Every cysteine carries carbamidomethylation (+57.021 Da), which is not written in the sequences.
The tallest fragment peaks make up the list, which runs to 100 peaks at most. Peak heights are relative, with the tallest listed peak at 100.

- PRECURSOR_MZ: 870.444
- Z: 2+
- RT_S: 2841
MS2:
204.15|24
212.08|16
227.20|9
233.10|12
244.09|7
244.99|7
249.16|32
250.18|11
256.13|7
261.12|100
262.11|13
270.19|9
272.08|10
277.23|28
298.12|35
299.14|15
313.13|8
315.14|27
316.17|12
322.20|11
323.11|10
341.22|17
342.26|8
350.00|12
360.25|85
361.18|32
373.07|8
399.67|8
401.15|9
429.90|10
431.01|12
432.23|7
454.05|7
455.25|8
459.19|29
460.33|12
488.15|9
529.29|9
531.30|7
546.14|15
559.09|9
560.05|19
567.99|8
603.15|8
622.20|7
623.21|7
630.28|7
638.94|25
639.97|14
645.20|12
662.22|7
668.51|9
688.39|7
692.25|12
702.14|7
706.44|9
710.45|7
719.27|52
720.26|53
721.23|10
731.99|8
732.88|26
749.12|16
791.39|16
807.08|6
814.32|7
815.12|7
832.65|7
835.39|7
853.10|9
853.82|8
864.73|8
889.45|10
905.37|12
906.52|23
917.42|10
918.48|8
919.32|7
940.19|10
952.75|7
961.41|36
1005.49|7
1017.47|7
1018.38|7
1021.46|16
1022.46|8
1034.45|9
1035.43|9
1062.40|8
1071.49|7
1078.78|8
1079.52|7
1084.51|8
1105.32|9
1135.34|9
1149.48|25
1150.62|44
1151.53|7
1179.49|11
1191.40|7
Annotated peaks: [(204.15, "y2+ +GK"), (261.12, "y3+ +G"), (360.25, "y4+ +V"), (459.19, "y5+ +V"), (622.20, "y6+ +Y"), (719.27, "y7+ +P"), (905.37, "y8+ +W"), (1034.45, "y9+ +E"), (1149.48, "y10+ +D"), (277.23, "b2+ +LY"), (706.44, "b5+ +WKD"), (835.39, "b6+ +E"), (1021.46, "b7+ +W"), (244.09, "y3-NH3+"), (1017.47, "y9-NH3+"), (688.39, "b5-H2O+"), (249.16, "a2+"), (460.33, "y5+ 13C"), (1022.46, "b7+ 13C")]
First choice: LYWKDEWPYVVGGK
Assignment confidence: almost certain
Next best: none close
Formula: C86H118N18O21
Calculated monoisotopic mass: 1738.8719 Da
Cleavages seen: 10 of 13
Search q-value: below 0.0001
Protein: Beta-xylosidase (xynB, P94489)
Position in protein: 294-307
Measured neutral mass: 1738.873 Da

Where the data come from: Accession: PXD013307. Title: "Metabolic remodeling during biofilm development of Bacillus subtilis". The sample was obtained from Bacillus subtilis subsp. subtilis NCIB 3610 = ATCC 6051 = DSM 10. The sample: strain: NCIB 3610; material: pellicle biofilm cells; time: 32 h. The enzyme used for digestion was trypsin. Precursors were fragmented using HCD. Low-resolution MS/MS; allow 0.5 m/z on fragment masses.